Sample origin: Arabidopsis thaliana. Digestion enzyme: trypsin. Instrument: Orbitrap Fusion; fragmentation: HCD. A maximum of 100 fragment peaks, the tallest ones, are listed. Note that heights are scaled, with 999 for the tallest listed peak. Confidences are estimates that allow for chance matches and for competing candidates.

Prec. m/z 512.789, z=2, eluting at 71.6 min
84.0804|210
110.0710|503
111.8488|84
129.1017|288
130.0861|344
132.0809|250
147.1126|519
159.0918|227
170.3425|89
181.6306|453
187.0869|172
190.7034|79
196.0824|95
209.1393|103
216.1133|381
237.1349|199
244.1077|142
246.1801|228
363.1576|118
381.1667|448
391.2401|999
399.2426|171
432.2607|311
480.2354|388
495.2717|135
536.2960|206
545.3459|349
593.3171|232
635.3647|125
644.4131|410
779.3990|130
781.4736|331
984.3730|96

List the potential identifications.
GWHVIWVK - confident, 99%

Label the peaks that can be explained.
84.0804 -> imm. K-NH3; 110.0710 -> imm. H; 129.1017 -> y1-H2O; 130.0861 -> y1-NH3; 147.1126 -> y1; 159.0918 -> imm. W; 209.1393 -> int(HV-CO); 216.1133 -> a2; 237.1349 -> int(HV); 244.1077 -> b2; 246.1801 -> y2; 363.1576 -> b3-H2O; 381.1667 -> b3; 391.2401 -> y6++; 432.2607 -> y3; 480.2354 -> b4; 536.2960 -> int(WHVI); 545.3459 -> y4; 593.3171 -> b5; 644.4131 -> y5; 779.3990 -> b6; 781.4736 -> y6

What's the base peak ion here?
The peak at m/z 391.2401 comes from y6++, that is, the last 6 residues (HVIWVK), charge 2+.

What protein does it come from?
Transketolase-1, chloroplastic (TKL-1, Q8RWV0), residues 287 to 294 (shared; other genes: 5).

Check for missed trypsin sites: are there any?
None present.

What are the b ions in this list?
b2, b3, b4, b5 and b6.